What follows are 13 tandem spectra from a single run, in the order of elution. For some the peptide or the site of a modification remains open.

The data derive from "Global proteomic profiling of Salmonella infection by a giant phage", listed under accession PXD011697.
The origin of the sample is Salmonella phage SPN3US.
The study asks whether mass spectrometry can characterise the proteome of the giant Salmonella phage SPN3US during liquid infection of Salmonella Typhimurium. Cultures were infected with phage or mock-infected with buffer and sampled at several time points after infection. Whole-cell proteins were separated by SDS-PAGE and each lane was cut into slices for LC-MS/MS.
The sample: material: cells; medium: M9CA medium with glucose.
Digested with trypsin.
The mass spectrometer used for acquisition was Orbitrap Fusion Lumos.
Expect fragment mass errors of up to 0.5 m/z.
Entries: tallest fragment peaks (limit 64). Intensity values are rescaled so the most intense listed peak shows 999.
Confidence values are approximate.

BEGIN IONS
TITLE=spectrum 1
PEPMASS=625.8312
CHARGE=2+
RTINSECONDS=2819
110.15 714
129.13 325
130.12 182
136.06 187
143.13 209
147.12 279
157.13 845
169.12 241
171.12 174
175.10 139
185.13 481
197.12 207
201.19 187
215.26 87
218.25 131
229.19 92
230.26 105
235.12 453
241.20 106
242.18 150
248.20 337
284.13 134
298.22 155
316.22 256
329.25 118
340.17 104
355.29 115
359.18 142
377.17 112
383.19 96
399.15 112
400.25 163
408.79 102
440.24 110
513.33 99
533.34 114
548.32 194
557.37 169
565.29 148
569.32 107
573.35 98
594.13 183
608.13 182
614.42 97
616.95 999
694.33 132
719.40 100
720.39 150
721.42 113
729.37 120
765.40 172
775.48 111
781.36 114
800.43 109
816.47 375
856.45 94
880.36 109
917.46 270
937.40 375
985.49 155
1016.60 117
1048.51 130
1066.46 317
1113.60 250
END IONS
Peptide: HPVTPWGVQ[Deamidated]TK (confidence 0.99)
Modified residues: deamidation on Q9
Bond coverage: 10 of 10
Fragment matches: 129.13 -> y1-H2O, 147.12 -> y1, 235.12 -> b2, 248.20 -> y2, 316.22 -> b3-H2O, 359.18 -> y3-H2O, 377.17 -> y3, 408.79 -> y7++, 533.34 -> y5, 557.37 -> y10++, 616.95 -> parent-H2O++, 719.40 -> y6, 775.48 -> b7, 816.47 -> y7, 856.45 -> b8-H2O, 917.46 -> y8, 985.49 -> b9-H2O, 1016.60 -> y9, 1113.60 -> y10

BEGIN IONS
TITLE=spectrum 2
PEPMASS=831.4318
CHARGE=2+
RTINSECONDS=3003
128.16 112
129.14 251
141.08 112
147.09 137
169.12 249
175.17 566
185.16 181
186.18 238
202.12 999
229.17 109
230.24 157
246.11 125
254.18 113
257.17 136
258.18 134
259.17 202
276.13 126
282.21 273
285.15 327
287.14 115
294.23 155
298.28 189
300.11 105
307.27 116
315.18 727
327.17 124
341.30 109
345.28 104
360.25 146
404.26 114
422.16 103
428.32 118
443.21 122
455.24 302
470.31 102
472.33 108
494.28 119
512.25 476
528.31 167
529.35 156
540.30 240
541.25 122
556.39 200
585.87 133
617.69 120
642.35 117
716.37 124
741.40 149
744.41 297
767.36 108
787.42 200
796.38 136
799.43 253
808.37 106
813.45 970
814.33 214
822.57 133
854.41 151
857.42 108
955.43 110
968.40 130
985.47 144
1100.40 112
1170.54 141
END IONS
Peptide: SNIIK[Carbamidomethyl]QLEQEQM[Oxidation]K (confidence 0.70); or anything else (confidence 0.30)
Fragment matches: 129.14 -> y1-H2O, 147.09 -> y1, 185.16 -> b2-NH3, 202.12 -> b2, 276.13 -> y2-H2O, 287.14 -> a3, 294.23 -> y2, 298.28 -> b3-NH3, 315.18 -> b3, 404.26 -> y3-H2O, 422.16 -> y3, 428.32 -> b4, 741.40 -> b6, 808.37 -> y6, 822.57 -> parent-H2O++, 854.41 -> b7

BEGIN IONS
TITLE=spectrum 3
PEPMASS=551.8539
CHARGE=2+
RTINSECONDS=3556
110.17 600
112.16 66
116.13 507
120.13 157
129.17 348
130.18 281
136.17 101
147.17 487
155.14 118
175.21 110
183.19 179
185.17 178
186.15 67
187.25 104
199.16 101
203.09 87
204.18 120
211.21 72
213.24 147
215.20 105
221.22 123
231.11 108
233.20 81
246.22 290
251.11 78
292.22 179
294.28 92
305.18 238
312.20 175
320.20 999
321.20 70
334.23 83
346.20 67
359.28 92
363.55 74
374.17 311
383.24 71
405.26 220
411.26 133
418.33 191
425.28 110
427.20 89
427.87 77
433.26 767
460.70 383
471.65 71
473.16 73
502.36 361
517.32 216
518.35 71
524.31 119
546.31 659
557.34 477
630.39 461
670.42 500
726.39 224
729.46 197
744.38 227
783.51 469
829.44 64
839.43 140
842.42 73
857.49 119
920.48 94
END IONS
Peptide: [Delta:H(2)C(2)]-VGHILPTLVK (confidence 0.75); or anything else (confidence 0.25)
Fragment matches: 110.17 -> H immonium, 129.17 -> y1-H2O, 147.17 -> y1, 155.14 -> a2, 183.19 -> b2, 246.22 -> y2, 292.22 -> a3, 320.20 -> b3, 359.28 -> y3, 383.24 -> y7-H2O++, 405.26 -> a4, 433.26 -> b4, 460.70 -> y8++, 546.31 -> b5, 557.34 -> y5, 670.42 -> y6, 726.39 -> b7-H2O, 744.38 -> b7, 783.51 -> y7, 829.44 -> a8, 839.43 -> b8-H2O, 857.49 -> b8, 920.48 -> y8

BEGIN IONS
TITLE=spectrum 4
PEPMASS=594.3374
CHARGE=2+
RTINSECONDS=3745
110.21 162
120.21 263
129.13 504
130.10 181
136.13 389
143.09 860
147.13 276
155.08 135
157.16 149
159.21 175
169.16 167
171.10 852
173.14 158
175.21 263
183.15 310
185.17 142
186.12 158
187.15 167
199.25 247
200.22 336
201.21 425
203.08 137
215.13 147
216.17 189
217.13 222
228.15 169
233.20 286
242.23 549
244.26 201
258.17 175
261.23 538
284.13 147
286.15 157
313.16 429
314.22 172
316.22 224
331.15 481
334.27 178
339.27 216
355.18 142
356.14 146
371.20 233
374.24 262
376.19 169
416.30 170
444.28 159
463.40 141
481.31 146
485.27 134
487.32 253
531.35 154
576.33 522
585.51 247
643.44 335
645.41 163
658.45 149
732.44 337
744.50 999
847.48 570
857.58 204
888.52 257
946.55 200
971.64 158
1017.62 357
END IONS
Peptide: N[Deamidated]TNITGVIINK (confidence 0.90)
Modified residues: deamidation on N1
Bond coverage: 8 of 10
Fragment matches: 129.13 -> y1-H2O, 147.13 -> y1, 217.13 -> b2, 261.23 -> y2, 313.16 -> b3-H2O, 331.15 -> b3, 374.24 -> y3, 416.30 -> a4, 444.28 -> b4, 487.32 -> y4, 585.51 -> parent-H2O++, 643.44 -> y6, 744.50 -> y7, 857.58 -> y8, 971.64 -> y9

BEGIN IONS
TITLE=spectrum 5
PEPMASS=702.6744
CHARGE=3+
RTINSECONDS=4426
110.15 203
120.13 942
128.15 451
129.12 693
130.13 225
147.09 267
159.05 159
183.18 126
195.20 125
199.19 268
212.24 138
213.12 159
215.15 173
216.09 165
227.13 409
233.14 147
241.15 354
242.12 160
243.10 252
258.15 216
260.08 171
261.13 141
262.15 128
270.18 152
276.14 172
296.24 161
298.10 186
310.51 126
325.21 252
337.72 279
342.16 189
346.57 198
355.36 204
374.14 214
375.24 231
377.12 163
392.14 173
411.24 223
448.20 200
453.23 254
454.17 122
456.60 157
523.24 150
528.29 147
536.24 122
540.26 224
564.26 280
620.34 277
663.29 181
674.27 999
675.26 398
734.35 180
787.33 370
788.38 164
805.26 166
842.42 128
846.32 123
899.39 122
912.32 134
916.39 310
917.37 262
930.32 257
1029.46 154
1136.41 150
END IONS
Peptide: [Delta:H(2)C(2)]-QGLQSC[Carbamidomethyl]TEFLELPEATEK (confidence 0.90)
Modified residues: an acetaldehyde adduct on the N-terminus and carbamidomethylation on C6
Bond coverage: 12 of 17
Fragment matches: 120.13 -> F immonium, 129.12 -> y1-H2O, 147.09 -> y1, 227.13 -> b4++, 258.15 -> y2-H2O, 276.14 -> y2, 325.21 -> b3, 337.72 -> y6++, 377.12 -> y3, 448.20 -> y4, 453.23 -> b4, 523.24 -> b5-NH3, 540.26 -> b5, 674.27 -> y6, 675.26 -> y6 M+1, 787.33 -> y7, 788.38 -> y7 M+1, 899.39 -> y8-NH3, 912.32 -> b8-H2O, 916.39 -> y8, 930.32 -> b8, 1029.46 -> y9

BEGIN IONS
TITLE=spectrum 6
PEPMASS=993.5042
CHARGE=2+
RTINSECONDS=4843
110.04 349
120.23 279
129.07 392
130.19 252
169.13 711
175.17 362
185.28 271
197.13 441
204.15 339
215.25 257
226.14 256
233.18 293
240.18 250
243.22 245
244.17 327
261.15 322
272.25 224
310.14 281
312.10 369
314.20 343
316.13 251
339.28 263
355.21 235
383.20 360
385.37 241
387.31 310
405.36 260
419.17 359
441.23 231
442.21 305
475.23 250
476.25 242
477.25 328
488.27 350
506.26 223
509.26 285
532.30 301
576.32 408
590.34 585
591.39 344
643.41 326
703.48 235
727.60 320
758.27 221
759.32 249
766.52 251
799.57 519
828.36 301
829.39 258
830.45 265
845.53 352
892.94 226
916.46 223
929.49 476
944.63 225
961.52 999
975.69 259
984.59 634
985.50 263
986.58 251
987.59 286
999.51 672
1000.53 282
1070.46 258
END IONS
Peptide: LFAC[Carbamidomethyl]EHAGIAPDILC[Carbamidomethyl]LGK with an M+1 precursor (confidence 0.99)
Modified residues: carbamidomethylation on C4 and carbamidomethylation on C15
Bond coverage: 9 of 17
Fragment matches: 110.04 -> H immonium, 120.23 -> F immonium, 129.07 -> y1-H2O, 204.15 -> y2, 233.18 -> a2, 243.22 -> b2-H2O, 261.15 -> b2, 314.20 -> b3-H2O, 475.23 -> b4-NH3, 477.25 -> y4, 590.34 -> y5, 703.48 -> y6, 758.27 -> b6, 829.39 -> b7, 986.58 -> y9, 999.51 -> b9, 1000.53 -> b9 M+1, 1070.46 -> b10

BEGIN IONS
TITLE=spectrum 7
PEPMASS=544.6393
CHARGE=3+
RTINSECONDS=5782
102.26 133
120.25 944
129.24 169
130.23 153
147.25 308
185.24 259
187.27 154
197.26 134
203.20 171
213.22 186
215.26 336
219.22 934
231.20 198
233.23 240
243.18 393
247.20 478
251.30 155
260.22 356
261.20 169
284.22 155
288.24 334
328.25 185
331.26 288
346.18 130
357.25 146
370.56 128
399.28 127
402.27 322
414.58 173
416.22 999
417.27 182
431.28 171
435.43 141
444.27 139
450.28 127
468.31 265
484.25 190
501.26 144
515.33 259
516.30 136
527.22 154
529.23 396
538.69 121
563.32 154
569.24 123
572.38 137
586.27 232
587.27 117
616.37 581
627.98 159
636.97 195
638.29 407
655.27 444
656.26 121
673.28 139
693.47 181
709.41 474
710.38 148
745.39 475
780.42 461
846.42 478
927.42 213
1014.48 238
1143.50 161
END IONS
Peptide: [Delta:H(2)C(2)]-FNQIGSLTETLAAIK (confidence 0.90)
Modified residues: an acetaldehyde adduct on the N-terminus
Bond coverage: 13 of 14
Fragment matches: 120.25 -> F immonium, 147.25 -> y1, 243.18 -> y2-NH3, 260.22 -> y2, 288.24 -> b2, 331.26 -> y3, 402.27 -> y4, 416.22 -> b3, 417.27 -> b3 M+1, 435.43 -> b8-H2O++, 444.27 -> b8++, 501.26 -> a4, 515.33 -> y5, 529.23 -> b4, 538.69 -> parent-H2O+++, 569.24 -> b5-NH3, 586.27 -> b5, 587.27 -> b5 M+1, 616.37 -> y6, 655.27 -> b6-H2O, 673.28 -> b6, 745.39 -> y7, 846.42 -> y8

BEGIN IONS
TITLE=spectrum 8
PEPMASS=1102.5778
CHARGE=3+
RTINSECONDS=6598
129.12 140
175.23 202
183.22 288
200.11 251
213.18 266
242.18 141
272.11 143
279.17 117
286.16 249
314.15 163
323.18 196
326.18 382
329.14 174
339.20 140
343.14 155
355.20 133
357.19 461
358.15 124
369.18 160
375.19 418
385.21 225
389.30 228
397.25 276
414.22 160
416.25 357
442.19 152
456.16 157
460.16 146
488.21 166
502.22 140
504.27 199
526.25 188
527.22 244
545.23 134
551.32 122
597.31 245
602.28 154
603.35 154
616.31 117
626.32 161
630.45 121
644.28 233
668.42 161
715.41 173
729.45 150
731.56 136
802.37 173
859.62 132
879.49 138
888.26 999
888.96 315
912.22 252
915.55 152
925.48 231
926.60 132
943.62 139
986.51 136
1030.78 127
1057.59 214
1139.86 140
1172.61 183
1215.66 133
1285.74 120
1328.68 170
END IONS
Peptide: N[Deamidated]GSDLGVADVVFAGVEPPKLDANNPIIADLQR (confidence 0.70); or anything else (confidence 0.30)
Fragment matches: 175.23 -> y1, 286.16 -> y2-NH3, 357.19 -> b4-H2O, 358.15 -> b4-H2O M+1, 375.19 -> b4, 416.25 -> y3, 460.16 -> a5, 488.21 -> b5, 527.22 -> b6-H2O, 545.23 -> b6, 602.28 -> y5, 616.31 -> a7, 626.32 -> b7-H2O, 644.28 -> b7, 715.41 -> y6 or b8, 802.37 -> a9, 888.26 -> y16++ or y25+++, 925.48 -> y8, 926.60 -> y8 M+1, 1030.78 -> y19++, 1139.86 -> y21++

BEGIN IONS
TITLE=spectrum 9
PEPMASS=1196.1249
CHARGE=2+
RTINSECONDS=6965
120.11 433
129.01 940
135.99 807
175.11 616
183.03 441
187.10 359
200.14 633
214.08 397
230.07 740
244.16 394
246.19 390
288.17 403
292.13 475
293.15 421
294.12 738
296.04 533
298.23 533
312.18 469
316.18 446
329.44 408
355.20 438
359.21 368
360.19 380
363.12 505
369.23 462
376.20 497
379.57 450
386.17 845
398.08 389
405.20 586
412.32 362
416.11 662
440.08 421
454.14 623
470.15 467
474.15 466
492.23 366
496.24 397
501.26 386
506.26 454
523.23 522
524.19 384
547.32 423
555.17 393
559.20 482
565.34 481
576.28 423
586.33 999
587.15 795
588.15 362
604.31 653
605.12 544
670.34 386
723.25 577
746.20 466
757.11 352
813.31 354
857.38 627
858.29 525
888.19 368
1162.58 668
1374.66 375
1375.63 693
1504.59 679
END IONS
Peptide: SGFAQLLGLEPDLQVVAEFGSGR with an M+1 precursor (confidence 0.85); or anything else (confidence 0.15)
Modified residues: none
Bond coverage: 9 of 22
Fragment matches: 120.11 -> F immonium, 175.11 -> y1, 214.08 -> y2-H2O, 292.13 -> b3, 363.12 -> b4, 376.20 -> y4, 474.15 -> b5-NH3, 523.23 -> y5, 604.31 -> b6, 723.25 -> y7, 1162.58 -> y11, 1374.66 -> y13

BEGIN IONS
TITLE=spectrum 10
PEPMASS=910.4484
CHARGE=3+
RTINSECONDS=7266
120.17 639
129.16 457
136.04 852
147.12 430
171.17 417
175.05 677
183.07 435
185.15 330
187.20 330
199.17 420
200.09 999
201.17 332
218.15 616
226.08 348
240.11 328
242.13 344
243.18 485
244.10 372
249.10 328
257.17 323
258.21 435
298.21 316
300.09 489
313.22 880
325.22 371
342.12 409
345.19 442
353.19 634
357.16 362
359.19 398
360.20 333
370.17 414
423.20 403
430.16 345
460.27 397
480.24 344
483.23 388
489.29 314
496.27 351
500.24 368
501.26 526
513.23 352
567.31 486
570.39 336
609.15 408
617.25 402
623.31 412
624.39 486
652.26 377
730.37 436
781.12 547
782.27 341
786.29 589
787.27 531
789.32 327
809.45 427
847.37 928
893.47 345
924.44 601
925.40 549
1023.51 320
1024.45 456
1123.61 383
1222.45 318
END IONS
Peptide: TFDNGVIC[Carbamidomethyl]ASEQSVVVVDSVYDAVR (confidence 0.90)
Modified residues: carbamidomethylation on C8
Bond coverage: 8 of 24
Fragment matches: 120.17 -> F immonium, 136.04 -> Y immonium, 175.05 -> y1, 249.10 -> b2, 345.19 -> y3, 460.27 -> y4, 623.31 -> y5, 809.45 -> y7, 924.44 -> y8, 1023.51 -> y9

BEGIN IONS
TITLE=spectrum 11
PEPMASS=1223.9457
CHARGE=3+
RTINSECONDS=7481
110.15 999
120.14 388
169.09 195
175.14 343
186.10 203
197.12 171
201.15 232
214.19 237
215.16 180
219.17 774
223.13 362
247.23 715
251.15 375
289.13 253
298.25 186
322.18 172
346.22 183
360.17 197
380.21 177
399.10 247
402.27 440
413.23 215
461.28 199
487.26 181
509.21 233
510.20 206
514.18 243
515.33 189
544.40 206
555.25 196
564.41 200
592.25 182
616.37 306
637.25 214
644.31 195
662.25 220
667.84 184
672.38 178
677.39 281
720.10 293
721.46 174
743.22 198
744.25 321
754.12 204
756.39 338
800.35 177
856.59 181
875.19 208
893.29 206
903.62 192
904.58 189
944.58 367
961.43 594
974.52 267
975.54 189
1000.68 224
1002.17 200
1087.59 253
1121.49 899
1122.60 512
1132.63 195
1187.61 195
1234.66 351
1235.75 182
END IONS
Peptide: FVLSN[Deamidated]GHGSM[Oxidation]LIYSLLHLTGYDLPMSELQNFR (confidence 0.80); or anything else (confidence 0.20)
Fragment matches: 110.15 -> H immonium, 120.14 -> F immonium, 175.14 -> y1, 219.17 -> a2, 247.23 -> b2, 322.18 -> y2, 360.17 -> b3, 564.41 -> y4, 637.25 -> b12++, 677.39 -> y5, 756.39 -> b7, 875.19 -> y22+++ or b16++, 961.43 -> y16++, 1000.68 -> b18++, 1121.49 -> y9, 1122.60 -> y9 M+1, 1234.66 -> y10, 1235.75 -> y10 M+1

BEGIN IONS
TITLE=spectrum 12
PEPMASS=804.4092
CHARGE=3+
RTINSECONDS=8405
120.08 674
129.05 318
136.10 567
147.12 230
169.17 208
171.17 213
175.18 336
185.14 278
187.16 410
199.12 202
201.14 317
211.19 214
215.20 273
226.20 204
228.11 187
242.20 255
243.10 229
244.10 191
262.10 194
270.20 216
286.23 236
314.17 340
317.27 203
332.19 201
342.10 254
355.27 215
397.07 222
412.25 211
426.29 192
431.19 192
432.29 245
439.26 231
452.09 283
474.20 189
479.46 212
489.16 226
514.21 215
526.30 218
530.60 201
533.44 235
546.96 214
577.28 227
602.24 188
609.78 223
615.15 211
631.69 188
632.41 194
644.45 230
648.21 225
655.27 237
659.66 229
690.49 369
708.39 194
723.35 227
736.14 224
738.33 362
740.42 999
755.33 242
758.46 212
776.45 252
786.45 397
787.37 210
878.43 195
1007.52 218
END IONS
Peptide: unidentified

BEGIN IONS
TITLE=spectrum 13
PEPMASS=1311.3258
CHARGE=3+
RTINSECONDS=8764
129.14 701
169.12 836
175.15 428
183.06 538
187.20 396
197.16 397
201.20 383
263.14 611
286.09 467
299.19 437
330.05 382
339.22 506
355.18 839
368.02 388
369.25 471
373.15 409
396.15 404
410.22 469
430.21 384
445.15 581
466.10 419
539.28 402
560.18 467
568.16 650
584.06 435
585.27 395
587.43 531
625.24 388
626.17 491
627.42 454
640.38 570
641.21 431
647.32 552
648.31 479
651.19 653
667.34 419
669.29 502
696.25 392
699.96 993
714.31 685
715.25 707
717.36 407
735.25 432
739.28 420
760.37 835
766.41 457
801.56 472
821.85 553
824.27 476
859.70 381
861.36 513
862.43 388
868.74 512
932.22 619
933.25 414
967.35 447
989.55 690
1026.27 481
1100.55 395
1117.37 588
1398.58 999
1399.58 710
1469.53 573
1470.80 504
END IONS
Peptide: DGKPLEVEVTLDSNTSSSASAEMIAPALQGATLSDGQLK with an M+1 precursor (confidence 0.90)
Modified residues: none
Bond coverage: 13 of 38
Fragment matches: 445.15 -> y4, 560.18 -> y5, 640.38 -> b6, 647.32 -> y6, 739.28 -> b7, 760.37 -> y7, 861.36 -> y8, 932.22 -> y9, 933.25 -> y9 M+1, 967.35 -> b9, 989.55 -> y10, 1117.37 -> y11, 1398.58 -> y14, 1399.58 -> y14 M+1, 1469.53 -> y15